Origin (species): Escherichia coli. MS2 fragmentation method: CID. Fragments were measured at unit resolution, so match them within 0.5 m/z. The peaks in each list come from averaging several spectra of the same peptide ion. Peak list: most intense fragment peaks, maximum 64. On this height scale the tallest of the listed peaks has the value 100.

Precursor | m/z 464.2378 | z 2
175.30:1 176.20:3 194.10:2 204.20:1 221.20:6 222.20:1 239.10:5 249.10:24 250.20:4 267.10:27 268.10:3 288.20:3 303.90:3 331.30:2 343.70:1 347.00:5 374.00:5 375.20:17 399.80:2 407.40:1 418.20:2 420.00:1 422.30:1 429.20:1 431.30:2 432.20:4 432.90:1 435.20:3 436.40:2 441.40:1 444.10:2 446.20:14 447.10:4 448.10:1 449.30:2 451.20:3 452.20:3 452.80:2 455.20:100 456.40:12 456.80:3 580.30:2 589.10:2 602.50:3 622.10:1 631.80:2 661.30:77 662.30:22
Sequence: HEPEIFR, more likely than not
Annotated peaks: 239.10 -> a2; 249.10 -> b2-H2O; 267.10 -> b2; 435.20 -> y3; 455.20 -> precursor-H2O²⁺; 661.30 -> y5; 662.30 -> y5+i